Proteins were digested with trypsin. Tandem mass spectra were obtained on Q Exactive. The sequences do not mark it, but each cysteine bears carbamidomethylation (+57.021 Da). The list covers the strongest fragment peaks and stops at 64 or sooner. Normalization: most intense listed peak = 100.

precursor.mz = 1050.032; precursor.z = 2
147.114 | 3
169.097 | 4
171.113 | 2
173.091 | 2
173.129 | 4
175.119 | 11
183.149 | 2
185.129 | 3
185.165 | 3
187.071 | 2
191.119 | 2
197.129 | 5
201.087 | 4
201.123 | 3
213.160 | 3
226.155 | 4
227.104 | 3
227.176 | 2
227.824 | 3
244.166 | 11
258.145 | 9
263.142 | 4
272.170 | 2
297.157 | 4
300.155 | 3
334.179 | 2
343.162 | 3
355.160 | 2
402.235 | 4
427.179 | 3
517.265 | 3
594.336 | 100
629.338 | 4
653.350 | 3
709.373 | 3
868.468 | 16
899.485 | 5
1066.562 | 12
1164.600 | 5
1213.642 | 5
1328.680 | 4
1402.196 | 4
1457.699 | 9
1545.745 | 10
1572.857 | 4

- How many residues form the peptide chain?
  It contains 19 residues.

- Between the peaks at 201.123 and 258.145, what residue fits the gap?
  Measured gap 57.022 versus residue mass 57.021: a match to glycine (G).

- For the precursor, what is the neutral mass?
  2098.049 Da, where the mass equals 2 times (m/z − 1.00728).

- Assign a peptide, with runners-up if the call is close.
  {"SLGLGDVEDFPFLDPPQPR": 0.99}

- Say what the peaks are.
  175.119: y1
272.170: y2
594.336: y5
709.373: y6
1066.562: y9
1213.642: y10
1328.680: y11
1457.699: y12
201.123: b2
258.145: b3
173.129: a2
171.113: LG internal
343.162: GLGD internal